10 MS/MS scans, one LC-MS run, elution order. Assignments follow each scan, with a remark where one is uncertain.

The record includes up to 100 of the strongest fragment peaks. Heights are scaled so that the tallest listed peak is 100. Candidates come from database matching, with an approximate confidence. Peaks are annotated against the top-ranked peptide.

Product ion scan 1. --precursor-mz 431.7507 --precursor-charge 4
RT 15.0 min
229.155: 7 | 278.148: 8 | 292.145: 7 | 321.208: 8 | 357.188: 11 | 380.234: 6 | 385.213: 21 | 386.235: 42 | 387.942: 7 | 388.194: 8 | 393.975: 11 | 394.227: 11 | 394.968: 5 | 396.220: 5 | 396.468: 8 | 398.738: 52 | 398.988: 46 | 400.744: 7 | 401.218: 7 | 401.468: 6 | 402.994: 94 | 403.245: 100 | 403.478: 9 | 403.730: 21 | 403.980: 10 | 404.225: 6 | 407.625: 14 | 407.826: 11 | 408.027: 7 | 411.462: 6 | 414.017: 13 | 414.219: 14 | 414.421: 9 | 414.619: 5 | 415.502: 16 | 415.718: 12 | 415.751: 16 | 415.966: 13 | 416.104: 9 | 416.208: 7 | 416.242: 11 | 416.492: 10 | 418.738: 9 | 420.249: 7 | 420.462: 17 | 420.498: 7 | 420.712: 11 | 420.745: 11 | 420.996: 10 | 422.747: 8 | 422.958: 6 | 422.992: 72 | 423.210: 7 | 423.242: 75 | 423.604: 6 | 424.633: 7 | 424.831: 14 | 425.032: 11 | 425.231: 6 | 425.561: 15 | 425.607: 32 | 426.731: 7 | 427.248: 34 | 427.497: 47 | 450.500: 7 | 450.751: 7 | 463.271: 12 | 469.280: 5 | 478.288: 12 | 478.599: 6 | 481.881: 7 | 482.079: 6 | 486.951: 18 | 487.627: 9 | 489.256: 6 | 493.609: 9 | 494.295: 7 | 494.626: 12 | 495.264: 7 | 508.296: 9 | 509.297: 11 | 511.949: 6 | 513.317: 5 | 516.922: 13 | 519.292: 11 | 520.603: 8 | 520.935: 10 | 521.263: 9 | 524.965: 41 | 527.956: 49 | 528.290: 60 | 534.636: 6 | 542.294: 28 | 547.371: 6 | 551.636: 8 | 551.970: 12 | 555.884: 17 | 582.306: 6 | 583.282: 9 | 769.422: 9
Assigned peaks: y(2) 229.155; y(7) 769.422; y(7)^2 385.213; y(10)^2 542.294; y(13)^3 494.295; y(14)^4 402.994; b(4) 513.317; b(5)^2 321.208; b(8)^2 478.288; y(4)-17 469.280; parent-18^4 427.248; parent-17^4 427.497; y(14)^4 iso1 403.245; y(13)^3 iso1 494.626
Peptide: DKRLKGEKPGERTPL
P(correct): 0.90

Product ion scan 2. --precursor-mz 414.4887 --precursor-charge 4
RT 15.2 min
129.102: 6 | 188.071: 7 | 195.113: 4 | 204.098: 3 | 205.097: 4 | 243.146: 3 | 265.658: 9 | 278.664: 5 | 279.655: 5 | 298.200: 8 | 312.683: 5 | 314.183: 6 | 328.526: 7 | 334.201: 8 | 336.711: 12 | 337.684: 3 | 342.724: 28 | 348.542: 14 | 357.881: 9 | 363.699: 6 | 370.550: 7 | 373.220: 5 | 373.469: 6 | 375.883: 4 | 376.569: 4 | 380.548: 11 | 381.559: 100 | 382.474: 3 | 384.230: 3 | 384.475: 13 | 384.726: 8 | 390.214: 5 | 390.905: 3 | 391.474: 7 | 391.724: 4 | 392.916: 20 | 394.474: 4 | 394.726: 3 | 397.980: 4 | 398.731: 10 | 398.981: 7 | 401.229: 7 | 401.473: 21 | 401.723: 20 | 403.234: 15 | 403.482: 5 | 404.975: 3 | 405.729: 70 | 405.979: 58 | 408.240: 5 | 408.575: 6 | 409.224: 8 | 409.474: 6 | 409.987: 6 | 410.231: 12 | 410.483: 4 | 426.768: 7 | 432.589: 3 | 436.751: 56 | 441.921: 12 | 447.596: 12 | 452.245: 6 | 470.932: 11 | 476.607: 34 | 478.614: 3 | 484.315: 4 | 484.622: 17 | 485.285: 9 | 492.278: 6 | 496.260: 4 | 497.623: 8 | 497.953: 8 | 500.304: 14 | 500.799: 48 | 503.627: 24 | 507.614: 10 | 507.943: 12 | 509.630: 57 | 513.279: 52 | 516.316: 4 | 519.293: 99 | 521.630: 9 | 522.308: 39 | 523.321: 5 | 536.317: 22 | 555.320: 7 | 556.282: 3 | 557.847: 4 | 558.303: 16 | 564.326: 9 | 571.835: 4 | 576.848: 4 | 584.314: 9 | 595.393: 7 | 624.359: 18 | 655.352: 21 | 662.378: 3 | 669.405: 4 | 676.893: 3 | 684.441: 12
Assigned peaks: y(2) 204.098; y(4) 403.234; y(5) 516.316; y(6)^2 336.711; y(7)^2 401.229; y(8)^2 436.751; y(9)^2 500.799; y(9)^3 334.201; y(10)^2 536.317; y(10)^3 357.881; y(11)^2 571.835; y(11)^3 381.559; y(13)^3 476.607; y(14)^3 519.293; b(4) 513.279; b(5) 584.314; b(6) 655.352; b(10)^3 380.548; b(12)^2 662.378; b(12)^3 441.921; b(13)^3 484.622; b(14)^3 503.627; y(3)-18 314.183; a(4) 485.285; parent-18^4 409.987; parent-17^4 410.231; parent-17^4 iso1 410.483
Peptide: VQREAAKAERLAKGQ
P(correct): 0.99

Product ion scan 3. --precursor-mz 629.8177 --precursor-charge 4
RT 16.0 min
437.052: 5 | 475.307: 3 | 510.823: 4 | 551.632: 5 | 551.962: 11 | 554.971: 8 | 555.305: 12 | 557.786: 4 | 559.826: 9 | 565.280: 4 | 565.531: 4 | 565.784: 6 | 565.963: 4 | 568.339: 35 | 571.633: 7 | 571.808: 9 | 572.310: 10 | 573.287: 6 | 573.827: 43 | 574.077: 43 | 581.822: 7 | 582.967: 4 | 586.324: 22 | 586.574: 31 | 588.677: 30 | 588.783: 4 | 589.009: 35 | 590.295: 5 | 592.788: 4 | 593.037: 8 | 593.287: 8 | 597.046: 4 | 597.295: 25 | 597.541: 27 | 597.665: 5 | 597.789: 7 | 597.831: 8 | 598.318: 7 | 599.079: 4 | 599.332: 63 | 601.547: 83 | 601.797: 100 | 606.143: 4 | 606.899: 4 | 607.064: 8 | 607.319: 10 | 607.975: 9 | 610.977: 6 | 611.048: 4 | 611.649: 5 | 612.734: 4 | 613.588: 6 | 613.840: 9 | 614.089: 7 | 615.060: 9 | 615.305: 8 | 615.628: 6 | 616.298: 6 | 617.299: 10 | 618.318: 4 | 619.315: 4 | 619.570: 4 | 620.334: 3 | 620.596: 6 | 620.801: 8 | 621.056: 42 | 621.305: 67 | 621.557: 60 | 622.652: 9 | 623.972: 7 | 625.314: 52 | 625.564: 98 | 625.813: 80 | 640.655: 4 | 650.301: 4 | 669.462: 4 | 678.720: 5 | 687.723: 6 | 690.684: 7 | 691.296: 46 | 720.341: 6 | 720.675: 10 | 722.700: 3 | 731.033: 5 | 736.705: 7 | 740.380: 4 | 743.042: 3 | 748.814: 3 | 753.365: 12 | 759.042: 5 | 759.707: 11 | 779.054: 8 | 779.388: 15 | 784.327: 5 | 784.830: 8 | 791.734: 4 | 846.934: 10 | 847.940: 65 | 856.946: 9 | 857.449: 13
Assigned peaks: y(10)^2 691.296; y(11)^2 748.814; y(12)^2 784.327; y(15)^3 650.301; y(18)^3 759.042; b(8)^2 475.307; b(9)^2 510.823; b(10)^2 568.339; b(14)^3 551.632; b(10)-17^2 559.826; b(13)-17^2 740.380; parent-18^4 625.314; parent-17^4 625.564; parent-17^4 iso1 625.813; y(12)^2 iso1 784.830
Peptide: QLVARPKRADC[Carbamidomethyl]SNRQC[Carbamidomethyl]QRC[Carbamidomethyl]L
P(correct): 0.90

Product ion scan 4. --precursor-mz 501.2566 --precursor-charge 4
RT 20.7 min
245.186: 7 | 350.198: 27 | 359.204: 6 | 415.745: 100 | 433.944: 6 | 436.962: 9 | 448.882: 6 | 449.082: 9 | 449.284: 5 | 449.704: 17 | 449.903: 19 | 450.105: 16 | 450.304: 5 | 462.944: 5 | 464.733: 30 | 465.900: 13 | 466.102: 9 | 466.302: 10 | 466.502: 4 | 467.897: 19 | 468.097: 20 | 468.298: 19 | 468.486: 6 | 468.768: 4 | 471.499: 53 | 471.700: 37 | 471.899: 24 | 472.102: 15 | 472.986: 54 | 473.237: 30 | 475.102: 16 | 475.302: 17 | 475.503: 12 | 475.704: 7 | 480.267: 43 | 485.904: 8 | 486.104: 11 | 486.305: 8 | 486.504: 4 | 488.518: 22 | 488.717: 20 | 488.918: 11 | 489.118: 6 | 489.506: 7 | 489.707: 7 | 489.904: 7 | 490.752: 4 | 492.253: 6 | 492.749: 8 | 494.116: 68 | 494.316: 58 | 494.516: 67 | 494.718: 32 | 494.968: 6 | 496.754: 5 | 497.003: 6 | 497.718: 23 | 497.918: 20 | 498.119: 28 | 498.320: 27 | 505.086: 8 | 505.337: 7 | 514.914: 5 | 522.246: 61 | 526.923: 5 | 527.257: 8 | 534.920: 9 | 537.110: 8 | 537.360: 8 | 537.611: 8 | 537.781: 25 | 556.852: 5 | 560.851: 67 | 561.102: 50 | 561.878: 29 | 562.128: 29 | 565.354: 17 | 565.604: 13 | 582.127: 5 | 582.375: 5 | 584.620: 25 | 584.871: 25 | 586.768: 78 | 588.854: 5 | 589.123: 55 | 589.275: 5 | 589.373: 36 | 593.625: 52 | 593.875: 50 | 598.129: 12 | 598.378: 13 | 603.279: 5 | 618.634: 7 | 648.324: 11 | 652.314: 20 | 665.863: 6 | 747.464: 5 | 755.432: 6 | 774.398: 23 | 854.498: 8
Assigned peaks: y(7)^2 415.745; y(8)^2 480.267; y(9)^2 537.781; y(11)^2 652.314; b(6)^2 350.198; b(8)^2 464.733; b(9)^2 522.246; b(10)^2 586.768; b(13)^3 514.914; parent-18^4 496.754; parent-17^4 497.003
Peptide: RRALSDNDDEVRDRATL
P(correct): 0.90

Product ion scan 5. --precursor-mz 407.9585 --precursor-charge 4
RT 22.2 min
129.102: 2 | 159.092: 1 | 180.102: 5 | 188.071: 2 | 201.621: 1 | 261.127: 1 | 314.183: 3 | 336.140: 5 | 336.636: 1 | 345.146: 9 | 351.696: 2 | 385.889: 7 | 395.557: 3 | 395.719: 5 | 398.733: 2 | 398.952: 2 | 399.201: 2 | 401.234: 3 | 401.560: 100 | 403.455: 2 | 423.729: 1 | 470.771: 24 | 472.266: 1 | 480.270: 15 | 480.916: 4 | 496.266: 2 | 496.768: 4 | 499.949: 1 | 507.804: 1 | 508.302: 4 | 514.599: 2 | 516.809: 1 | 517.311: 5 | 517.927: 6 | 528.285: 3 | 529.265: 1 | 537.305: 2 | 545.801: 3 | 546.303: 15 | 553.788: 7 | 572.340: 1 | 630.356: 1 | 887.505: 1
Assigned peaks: y(8)^2 470.771; y(8)^3 314.183; y(9)^2 528.285; y(12)^3 480.916; y(13)^3 514.599; b(6)^2 345.146; b(6)-18^2 336.140; b(6)-17^2 336.636; parent-18^4 403.455; immonium W 159.092
Peptide: STRNDDPVKASRPW
P(correct): 0.90

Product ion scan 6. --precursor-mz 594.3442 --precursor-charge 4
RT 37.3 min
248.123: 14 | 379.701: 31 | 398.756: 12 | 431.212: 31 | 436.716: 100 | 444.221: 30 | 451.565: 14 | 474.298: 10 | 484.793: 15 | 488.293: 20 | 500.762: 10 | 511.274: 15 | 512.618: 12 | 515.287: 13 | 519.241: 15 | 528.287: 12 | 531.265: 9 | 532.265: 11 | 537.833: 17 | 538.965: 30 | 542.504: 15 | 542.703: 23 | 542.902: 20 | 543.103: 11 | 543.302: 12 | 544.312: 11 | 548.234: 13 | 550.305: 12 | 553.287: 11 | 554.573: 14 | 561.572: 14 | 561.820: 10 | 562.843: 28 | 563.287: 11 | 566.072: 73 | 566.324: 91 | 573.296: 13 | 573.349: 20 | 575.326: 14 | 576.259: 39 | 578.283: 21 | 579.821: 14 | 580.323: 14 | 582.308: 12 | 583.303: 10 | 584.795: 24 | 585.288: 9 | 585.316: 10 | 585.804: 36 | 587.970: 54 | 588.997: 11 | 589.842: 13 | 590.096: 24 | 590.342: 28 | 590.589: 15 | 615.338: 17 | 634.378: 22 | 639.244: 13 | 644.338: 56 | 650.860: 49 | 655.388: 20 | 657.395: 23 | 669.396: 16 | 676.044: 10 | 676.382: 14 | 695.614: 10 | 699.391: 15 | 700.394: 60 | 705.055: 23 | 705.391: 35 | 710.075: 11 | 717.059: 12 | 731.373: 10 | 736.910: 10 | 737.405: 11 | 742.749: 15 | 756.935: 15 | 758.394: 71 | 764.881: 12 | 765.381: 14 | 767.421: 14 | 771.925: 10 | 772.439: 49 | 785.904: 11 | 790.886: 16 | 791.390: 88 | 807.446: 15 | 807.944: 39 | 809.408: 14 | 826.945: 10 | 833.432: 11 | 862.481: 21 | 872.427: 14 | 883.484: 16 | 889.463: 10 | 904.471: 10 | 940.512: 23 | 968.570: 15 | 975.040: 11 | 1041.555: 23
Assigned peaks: y(11)^2 579.821; y(12)^2 615.338; y(13)^2 650.860; y(14)^2 700.394; y(15)^2 756.935; y(17)^2 862.481; y(17)^3 575.326; y(20)^2 975.040; b(9)^2 488.293; b(10)^2 537.833; b(11)^2 573.349; b(17)^3 544.312; b(6)-17 634.378; b(17)-17^2 807.446; parent-18^4 589.842; parent-17^4 590.096; y(11)^2 iso1 580.323; parent-17^4 iso1 590.342; parent-17^4 iso2 590.589
Peptide: RRIPGAPNLVAASGGGRQRQSLL
P(correct): 0.90

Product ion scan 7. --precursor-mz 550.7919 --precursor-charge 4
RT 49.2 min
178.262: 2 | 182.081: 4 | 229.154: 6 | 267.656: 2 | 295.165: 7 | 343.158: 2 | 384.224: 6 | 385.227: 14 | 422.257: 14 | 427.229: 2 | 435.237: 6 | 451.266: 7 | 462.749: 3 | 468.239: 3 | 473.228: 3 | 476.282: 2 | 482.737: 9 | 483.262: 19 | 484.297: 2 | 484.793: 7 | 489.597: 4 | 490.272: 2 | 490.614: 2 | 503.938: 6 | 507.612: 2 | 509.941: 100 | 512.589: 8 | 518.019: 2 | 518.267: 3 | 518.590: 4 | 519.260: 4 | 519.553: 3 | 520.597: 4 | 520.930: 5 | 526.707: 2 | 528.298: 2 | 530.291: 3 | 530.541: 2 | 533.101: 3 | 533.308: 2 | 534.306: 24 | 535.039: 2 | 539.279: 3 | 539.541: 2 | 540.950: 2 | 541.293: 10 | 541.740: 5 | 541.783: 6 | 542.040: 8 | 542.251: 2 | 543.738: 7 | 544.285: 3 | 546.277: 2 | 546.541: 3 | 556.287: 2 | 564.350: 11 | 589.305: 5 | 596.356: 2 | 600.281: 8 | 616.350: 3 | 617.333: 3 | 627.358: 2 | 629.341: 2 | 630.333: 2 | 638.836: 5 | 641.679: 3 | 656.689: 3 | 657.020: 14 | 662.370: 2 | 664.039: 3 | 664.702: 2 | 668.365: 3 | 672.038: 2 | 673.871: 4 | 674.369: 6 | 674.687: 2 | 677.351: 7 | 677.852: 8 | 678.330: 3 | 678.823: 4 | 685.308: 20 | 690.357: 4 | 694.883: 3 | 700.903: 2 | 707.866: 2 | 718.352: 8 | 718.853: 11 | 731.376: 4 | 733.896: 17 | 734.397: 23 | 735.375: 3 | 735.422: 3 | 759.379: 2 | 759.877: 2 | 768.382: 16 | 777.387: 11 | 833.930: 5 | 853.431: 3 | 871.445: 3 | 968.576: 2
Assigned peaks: y(3) 435.237; y(4) 534.306; y(4)^2 267.656; y(11)^2 638.836; y(13)^2 731.376; b(8)^2 427.229; b(9)^2 462.749; b(15)^2 777.387; b(15)^3 518.590; b(16)^2 833.930; b(16)^3 556.287; b(17)^3 589.305; b(19)^3 690.357; b(15)-18^2 768.382; parent-17^4 546.541
Peptide: VRVPEGTNAARGEESLVRM[Oxidation]L
P(correct): 0.90

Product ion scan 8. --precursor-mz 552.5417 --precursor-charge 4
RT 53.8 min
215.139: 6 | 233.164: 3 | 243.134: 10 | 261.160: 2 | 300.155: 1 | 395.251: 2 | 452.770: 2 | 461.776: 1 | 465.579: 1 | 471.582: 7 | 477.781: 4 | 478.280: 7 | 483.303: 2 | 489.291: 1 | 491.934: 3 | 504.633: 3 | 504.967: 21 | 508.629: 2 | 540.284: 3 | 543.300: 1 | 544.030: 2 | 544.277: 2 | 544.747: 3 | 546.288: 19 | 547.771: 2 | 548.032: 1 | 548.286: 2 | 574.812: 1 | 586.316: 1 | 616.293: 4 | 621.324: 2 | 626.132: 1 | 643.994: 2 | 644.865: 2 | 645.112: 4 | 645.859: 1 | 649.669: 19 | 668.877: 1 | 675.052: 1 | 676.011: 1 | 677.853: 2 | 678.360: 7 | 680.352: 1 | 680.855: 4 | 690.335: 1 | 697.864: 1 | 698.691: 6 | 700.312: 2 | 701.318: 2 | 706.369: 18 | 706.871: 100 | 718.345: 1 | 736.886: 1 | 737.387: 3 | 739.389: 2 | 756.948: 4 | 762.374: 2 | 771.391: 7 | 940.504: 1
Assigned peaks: y(10)^2 616.293; y(12)^2 718.345; y(17)^3 649.669; y(18)^3 698.691; b(2) 261.160; a(2) 233.164; parent-17^4 548.286
Peptide: LFIKGVNGFNEEAERQDKL
P(correct): 0.60

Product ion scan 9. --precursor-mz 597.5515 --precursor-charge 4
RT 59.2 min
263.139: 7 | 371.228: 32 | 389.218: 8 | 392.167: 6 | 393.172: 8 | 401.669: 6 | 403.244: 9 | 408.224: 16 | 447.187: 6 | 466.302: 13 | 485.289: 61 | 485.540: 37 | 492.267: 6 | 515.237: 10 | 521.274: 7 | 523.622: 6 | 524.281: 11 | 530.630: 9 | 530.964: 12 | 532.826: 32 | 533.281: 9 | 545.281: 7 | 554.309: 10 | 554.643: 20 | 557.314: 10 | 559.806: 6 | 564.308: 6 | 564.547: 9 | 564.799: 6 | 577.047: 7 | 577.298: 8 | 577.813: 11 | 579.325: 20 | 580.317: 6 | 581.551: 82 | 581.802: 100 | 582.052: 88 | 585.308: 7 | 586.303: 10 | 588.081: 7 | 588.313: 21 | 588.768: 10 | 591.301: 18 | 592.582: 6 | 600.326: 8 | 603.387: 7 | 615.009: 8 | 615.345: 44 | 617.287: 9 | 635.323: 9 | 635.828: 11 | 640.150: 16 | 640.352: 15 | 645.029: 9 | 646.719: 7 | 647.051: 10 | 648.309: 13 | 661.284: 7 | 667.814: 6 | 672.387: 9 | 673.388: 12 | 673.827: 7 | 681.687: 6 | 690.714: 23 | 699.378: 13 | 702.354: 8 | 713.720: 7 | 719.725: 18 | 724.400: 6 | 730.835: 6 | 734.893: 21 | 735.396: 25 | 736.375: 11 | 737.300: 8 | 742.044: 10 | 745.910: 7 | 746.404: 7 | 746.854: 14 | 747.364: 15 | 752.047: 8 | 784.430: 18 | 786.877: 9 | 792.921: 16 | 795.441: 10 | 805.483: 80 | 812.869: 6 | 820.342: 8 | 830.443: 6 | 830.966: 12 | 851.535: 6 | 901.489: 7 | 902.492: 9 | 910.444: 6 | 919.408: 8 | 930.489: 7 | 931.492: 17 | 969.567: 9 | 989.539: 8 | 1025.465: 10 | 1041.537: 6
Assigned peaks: y(6)^2 408.224; y(8) 1041.537; y(8)^2 521.274; y(9)^2 577.813; y(10)^2 635.323; y(11)^2 699.378; y(12)^2 734.893; y(13)^2 784.430; b(4) 515.237; b(7) 820.342; b(8) 919.408; b(11)^2 617.287; b(12)^2 673.827; b(14)^2 786.877; b(18)^3 681.687; b(7)-18^2 401.669; parent-64^4 581.551; parent-64^4 iso1 581.802; parent-64^4 iso2 582.052; y(10)^2 iso1 635.828; y(12)^2 iso1 735.396
Peptide: RWGDM[Oxidation]SAVAKDIPESVRKYY
P(correct): 0.90

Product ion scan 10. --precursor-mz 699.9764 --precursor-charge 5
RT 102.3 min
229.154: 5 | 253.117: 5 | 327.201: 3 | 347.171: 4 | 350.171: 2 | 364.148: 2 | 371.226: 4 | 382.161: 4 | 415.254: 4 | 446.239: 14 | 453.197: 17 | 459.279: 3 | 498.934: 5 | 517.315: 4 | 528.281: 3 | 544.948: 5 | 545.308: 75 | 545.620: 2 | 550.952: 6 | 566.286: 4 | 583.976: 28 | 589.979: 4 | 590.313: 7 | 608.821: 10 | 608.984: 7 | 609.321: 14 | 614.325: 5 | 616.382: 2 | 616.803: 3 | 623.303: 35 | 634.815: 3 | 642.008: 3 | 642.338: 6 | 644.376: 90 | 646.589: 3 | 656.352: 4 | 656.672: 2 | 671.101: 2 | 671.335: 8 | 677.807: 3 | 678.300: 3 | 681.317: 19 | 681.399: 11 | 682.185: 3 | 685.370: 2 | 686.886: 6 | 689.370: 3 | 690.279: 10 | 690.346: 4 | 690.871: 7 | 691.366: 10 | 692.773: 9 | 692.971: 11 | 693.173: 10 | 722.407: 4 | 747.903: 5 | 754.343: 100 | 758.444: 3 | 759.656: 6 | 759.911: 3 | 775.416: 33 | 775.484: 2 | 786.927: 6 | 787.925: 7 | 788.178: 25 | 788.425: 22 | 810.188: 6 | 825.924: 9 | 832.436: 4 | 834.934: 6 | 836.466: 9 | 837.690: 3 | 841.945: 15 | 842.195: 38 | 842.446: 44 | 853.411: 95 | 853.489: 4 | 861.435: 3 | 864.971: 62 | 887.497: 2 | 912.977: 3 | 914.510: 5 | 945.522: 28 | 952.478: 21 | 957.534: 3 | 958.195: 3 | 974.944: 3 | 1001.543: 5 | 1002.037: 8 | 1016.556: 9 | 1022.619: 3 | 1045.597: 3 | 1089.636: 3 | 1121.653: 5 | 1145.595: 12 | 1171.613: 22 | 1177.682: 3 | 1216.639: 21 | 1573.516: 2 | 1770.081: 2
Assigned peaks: y(11)^3 415.254; y(12)^2 686.886; y(13)^2 722.407; y(14)^2 786.927; y(15)^2 836.466; y(16)^2 864.971; y(17)^2 914.510; y(19)^2 1001.543; y(27)^3 957.534; b(13)^2 634.815; b(14)^2 691.366; b(15)^2 747.903; b(15)^3 498.934; b(17)^2 834.934; b(18)^3 589.979; b(19)^2 912.977; b(19)^3 608.984; b(20)^3 642.008; b(17)-18^2 825.924; b(18)^3 iso1 590.313; b(19)^3 iso1 609.321; y(19)^2 iso1 1002.037
Peptide: GGKANPTADDVNKILSSVGVEAEAEKVNKLISEL
P(correct): 0.90

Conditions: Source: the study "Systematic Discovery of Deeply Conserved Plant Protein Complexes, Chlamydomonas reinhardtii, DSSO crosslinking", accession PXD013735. The sample was prepared from Chlamydomonas reinhardtii. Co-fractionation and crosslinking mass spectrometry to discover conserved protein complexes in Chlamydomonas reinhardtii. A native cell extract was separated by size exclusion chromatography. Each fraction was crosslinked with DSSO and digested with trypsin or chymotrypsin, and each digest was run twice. Experimental condition: run type: fraction series; strain: UTEX 90; material: whole-cell native extract; treatment: DSSO crosslinking (0.5 mM, 1 hour); extract: size exclusion chromatography fraction of native extract; fraction: SEC fraction 6. Digestion of the proteins employed chymotrypsin. Instrument and fragmentation method: Orbitrap Fusion Lumos, CID.